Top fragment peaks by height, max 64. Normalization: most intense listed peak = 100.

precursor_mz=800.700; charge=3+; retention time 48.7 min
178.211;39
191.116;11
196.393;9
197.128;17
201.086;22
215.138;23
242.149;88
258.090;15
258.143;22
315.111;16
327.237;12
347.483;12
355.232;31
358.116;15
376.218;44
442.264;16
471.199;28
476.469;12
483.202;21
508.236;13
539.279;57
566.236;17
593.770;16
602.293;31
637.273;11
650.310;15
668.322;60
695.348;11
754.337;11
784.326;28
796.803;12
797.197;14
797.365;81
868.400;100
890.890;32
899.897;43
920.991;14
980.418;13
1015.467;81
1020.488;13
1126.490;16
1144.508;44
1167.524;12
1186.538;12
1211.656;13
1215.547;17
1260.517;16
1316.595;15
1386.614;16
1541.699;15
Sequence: GALLSC[Carbamidomethyl]PC[Carbamidomethyl]GPATAEFAEEYTQK
Certainty: almost certain
Elemental formula: C103H158N26O36S2; Monoisotopic mass: 2399.0773 Da; Share of listed intensity explained: 71%; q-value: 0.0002; Order taken from the database: G1-L3, P7-C8, G9-A11, T20-K22
Matched peaks: int(AE) 201.086, b(3) 242.149, int(C[Carbamidomethyl]P) 258.090, y(2)-NH3 258.143, int(PC[Carbamidomethyl]G) 315.111, a(4) 327.237, b(4) 355.232, y(3) 376.218, b(5) 442.264, int(PC[Carbamidomethyl]GPA) 483.202, y(8)²⁺ 508.236, y(4) 539.279, b(6) 602.293, y(5)-H2O 650.310, y(5) 668.322, y(6) 797.365, y(7) 868.400, y(16)-H2O²⁺ 890.890, y(16)²⁺ 899.897, y(8) 1015.467, y(9)-H2O 1126.490, y(9) 1144.508, b(12)-H2O 1167.524, y(10) 1215.547, y(11) 1316.595, y(14) 1541.699

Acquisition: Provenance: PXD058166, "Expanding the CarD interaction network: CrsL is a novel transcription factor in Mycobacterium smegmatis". This one is from Mycolicibacterium smegmatis. Experimental condition: material: cells; genotype: CarD-FLAG; treatment: anhydrotetracycline induction; dose: 1 ng/mL anhydrotetracycline; time: stationary phase (24 h); medium: Middlebrook 7H9 with 0.2% glycerol and 0.05% Tween 80; extract: anti-FLAG immunoprecipitation eluate. Digestion was done with trypsin. Instrument used: Orbitrap Fusion Lumos. Fragmentation used: HCD.